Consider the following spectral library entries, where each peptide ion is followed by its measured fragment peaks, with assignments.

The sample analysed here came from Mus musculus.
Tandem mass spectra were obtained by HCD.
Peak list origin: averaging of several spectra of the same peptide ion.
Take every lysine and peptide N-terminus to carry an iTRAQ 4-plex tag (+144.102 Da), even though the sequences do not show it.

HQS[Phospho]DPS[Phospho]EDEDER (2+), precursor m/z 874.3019
1407.5458: 13%
1270.4813: 5%
1253.4579: 8%
1248.4948: 10%
1142.4209: 7%
1056.3619: 6% "y(8)"
958.3768: 100% "y(8)-H3PO4"
940.3676: 9%
825.3182: 26% "parent-H3PO4++"
792.3043: 5% "y(6)"
785.3289: 8%
776.3278: 95%
767.8196: 11%
767.3243: 8%
692.2517: 18% "b(4)"
668.7994: 26%
663.2573: 8% "y(5)"
619.8111: 37%
612.2900: 11%
594.2770: 78% "b(4)-H3PO4"
592.2730: 5%
579.8300: 12%
570.8232: 41%
562.3159: 9%
558.3500: 6%
555.1315: 5%
549.8115: 17%
548.2319: 15% "y(4)"
479.2492: 16% "b(3)-H3PO4"
427.2549: 5%
420.0821: 6%
419.1915: 5% "y(3)"
413.8758: 7%
413.5438: 8%
410.2280: 19% "b(2)"
381.2169: 7%
380.8838: 9%
348.0698: 6%
330.0601: 16%
306.0494: 22%
304.1624: 74% "y(2)"
291.2153: 8%
288.0385: 5%
286.1530: 9% "y(2)-H2O"
282.1695: 20% "b(1)"
272.1725: 17%
243.1562: 5%
226.1311: 10%
226.0829: 6%
198.1357: 5%
182.0723: 7%
179.0648: 7%
175.1194: 44% "y(1)"
158.0928: 6% "y(1)-NH3"
157.1090: 6% "y(1)-H2O"
145.1093: 17% "cleaved tag"
136.0621: 43%
112.0874: 17% "R-NH3 immonium"
112.0511: 74%
110.0722: 8% "H immonium"
104.1117: 16%
102.1051: 6%
101.1079: 11%
101.0881: 15%
Reliability: 0.99